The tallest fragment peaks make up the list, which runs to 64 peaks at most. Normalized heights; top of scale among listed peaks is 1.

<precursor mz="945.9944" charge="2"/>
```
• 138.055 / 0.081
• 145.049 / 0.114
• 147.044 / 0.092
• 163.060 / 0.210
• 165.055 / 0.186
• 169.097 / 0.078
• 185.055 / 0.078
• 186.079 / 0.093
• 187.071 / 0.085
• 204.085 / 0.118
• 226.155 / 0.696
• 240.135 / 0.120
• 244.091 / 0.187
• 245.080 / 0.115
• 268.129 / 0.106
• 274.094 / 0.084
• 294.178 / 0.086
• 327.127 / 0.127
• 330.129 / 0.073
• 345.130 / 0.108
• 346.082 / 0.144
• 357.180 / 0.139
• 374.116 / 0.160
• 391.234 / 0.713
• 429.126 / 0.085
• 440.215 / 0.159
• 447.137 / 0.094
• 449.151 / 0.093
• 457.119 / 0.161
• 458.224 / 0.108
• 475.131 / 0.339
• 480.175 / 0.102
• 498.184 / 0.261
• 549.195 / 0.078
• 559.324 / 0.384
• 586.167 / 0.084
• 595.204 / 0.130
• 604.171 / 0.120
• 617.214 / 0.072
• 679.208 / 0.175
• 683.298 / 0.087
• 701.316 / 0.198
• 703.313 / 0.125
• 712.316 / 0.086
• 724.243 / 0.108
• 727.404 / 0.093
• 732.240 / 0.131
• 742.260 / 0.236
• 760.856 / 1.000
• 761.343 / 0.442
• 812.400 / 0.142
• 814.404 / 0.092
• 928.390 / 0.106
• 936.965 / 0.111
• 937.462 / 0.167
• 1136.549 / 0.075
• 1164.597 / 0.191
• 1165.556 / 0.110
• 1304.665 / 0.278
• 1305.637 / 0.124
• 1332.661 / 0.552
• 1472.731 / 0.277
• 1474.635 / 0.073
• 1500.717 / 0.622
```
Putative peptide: ANTQPRGPPASSPAPAPKF - weak
Precursor neutral mass: 1889.974 Da
Peak assignments: 240.135 int(APA) | 294.178 y2 | 391.234 y3 | 440.215 int(PPASS) | 559.324 y5 | 727.404 y7 | 936.965 precursor-H2O++ | 937.462 precursor-NH3++ | 1164.597 b12 | 1304.665 a14 | 1332.661 b14 | 1500.717 b16

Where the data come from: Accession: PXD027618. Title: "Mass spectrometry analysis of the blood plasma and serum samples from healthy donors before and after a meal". Taxonomy: Homo sapiens. Conditions of this sample: material: blood serum; clinical group: healthy; extract: endogenous peptides (below 10 kDa ultrafiltrate, C18 desalted). Protease: none. Data acquired on Q Exactive HF.